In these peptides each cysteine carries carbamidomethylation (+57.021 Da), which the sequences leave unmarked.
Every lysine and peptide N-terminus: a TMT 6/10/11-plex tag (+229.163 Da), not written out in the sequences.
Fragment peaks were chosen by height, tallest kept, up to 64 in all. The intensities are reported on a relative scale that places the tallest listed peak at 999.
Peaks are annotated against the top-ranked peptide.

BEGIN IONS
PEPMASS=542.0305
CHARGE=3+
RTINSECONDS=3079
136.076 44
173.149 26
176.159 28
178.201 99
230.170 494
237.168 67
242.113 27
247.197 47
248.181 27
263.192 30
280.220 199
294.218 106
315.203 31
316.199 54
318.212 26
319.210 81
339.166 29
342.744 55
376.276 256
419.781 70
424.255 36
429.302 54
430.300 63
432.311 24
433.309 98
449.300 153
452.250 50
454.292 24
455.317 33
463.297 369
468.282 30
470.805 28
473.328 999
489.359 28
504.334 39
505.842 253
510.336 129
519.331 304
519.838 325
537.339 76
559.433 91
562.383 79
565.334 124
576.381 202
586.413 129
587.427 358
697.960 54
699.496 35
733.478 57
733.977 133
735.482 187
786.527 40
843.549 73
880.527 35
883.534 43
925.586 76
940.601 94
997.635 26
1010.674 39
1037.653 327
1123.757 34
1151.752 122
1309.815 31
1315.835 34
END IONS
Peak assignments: 376.28 = y1, 473.33 = y2, 237.17 = y2^2, 586.41 = y3, 699.50 = y4, 786.53 = y5, 843.55 = y6, 940.60 = y7, 470.81 = y7^2, 1037.65 = y8, 519.33 = y8^2, 587.43 = b1, 294.22 = b1^2, 342.74 = b2^2, 419.78 = b4^2, 925.59 = b5, 463.30 = b5^2, 519.84 = b6^2, 1151.75 = b7, 576.38 = b7^2, 455.32 = y2-H2O, 454.29 = b5-H2O^2, 559.43 = a1, 1123.76 = a7, 242.11 = internal-PGS, 339.17 = internal-PPGS, 452.25 = internal-PPGSL, 468.28 = internal-PGSLL, 565.33 = internal-PPGSLL, 230.17 = intact tag
ID: KPPGSLLPK (prob. 0.99)
Modified residues: only the fixed ones
Formula: C68[13C]12H137N14[15N]3O17
Monoisotopic mass: 1623.0692 Da
Precursor error: +0.3 ppm
Matched intensity: 68%
Cleavages seen: 8 of 8
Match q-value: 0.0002
Precursor neutral mass: 1623.070 Da
Residues the ladder does not order: none

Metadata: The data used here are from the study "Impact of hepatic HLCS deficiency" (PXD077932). Sample organism: Mus musculus. Sample details: run type: fraction series; material: liver; genotype: Hlcs floxed; time: 24 h fasted; tmt mix: eGFP-injected control and iCre-injected Hlcs liver knockout; fraction: 24. The peptides come from proteins digested with trypsin. For these measurements the instrument was Orbitrap Fusion Lumos and fragmentation was done by HCD.